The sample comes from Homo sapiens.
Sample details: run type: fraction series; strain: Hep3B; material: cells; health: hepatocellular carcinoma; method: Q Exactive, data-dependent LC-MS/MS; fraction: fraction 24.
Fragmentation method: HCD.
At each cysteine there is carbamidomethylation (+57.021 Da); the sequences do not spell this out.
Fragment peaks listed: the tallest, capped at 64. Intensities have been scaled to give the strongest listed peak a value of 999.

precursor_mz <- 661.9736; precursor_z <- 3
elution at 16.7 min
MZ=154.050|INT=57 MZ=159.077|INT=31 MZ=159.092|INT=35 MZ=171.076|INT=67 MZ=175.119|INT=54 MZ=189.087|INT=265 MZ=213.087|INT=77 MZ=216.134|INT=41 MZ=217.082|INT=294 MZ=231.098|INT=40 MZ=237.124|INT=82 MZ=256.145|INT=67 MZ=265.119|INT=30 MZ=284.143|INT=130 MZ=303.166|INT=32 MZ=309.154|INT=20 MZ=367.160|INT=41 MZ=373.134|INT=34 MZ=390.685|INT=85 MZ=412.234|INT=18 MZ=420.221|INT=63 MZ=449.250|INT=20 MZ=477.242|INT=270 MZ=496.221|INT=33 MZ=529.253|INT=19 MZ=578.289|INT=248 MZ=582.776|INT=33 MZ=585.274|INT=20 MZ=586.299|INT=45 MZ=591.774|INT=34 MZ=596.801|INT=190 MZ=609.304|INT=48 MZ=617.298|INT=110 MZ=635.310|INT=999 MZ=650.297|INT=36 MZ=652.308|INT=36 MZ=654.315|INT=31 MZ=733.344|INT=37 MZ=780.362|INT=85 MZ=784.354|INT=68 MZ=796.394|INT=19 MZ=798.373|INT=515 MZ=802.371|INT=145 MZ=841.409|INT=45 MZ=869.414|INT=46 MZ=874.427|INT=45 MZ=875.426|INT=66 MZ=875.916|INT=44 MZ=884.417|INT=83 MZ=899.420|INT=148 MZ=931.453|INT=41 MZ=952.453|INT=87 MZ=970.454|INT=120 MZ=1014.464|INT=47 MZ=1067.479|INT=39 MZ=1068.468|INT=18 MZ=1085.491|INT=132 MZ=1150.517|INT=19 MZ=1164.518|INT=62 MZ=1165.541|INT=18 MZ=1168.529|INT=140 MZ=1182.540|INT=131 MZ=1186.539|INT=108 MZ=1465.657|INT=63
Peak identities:
| m/z | ion |
|---|---|
| 175.119 | y1 |
| 420.221 | y4 |
| 477.242 | y5 |
| 578.289 | y6 |
| 635.310 | y7 |
| 798.373 | y8 |
| 970.454 | y10 |
| 1182.540 | y12 |
| 591.774 | y12(2+) |
| 1465.657 | y14 |
| 733.344 | y14(2+) |
| 884.417 | y17(2+) |
| 217.082 | b2 |
| 802.371 | b7 |
| 899.420 | b8 |
| 1014.464 | b9 |
| 1085.491 | b10 |
| 1186.539 | b11 |
| 617.298 | y7-H2O |
| 309.154 | y7-H2O(2+) |
| 780.362 | y8-H2O |
| 390.685 | y8-H2O(2+) |
| 952.453 | y10-H2O |
| 1164.518 | y12-H2O |
| 373.134 | b4-H2O |
| 784.354 | b7-H2O |
| 1067.479 | b10-H2O |
| 1068.468 | b10-NH3 |
| 1168.529 | b11-H2O |
| 189.087 | a2 |
| 159.077 | internal GT |
| 213.087 | internal PD |
| 216.134 | internal SK |
| 237.124 | internal TY-CO |
| 265.119 | internal TY |
| 303.166 | internal SSK |
| 412.234 | internal KPW |
| 496.221 | internal PWPD |
| 159.092 | W immonium |
Proposed peptide: SESSKPWPDATYGTGSASR (very high)
Modified residues: none; Chemical formula: C84H126N24O32; Calculated mass: 1982.8970 Da; Precursor error: +1.0 ppm; Explained intensity: 80%; Cleavages seen: 12 of 18; Observed mass: 1982.899 Da